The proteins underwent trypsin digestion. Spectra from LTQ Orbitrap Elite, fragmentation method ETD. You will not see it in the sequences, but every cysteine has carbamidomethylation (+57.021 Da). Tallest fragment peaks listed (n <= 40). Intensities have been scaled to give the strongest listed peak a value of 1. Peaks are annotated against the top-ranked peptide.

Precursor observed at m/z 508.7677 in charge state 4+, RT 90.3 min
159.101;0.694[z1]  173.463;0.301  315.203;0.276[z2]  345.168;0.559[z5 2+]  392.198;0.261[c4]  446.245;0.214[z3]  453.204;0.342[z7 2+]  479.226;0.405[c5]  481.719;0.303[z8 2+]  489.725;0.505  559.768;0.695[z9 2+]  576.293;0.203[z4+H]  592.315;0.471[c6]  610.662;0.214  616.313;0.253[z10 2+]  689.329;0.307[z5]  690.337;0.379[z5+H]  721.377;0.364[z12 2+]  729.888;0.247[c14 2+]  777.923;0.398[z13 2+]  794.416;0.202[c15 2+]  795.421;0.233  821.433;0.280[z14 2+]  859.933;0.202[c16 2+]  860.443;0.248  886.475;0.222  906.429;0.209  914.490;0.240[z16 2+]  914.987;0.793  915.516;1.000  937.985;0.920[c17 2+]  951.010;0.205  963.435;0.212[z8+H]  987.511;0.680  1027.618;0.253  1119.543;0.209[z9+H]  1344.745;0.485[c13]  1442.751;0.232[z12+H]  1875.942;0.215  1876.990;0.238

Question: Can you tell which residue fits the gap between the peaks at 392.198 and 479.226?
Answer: Delta = 87.028; match: serine (S) (residue mass 87.032).

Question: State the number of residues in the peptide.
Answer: 18 residues long.

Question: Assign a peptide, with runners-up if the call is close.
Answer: MGSVSLIPLRGSENEMRR (99%)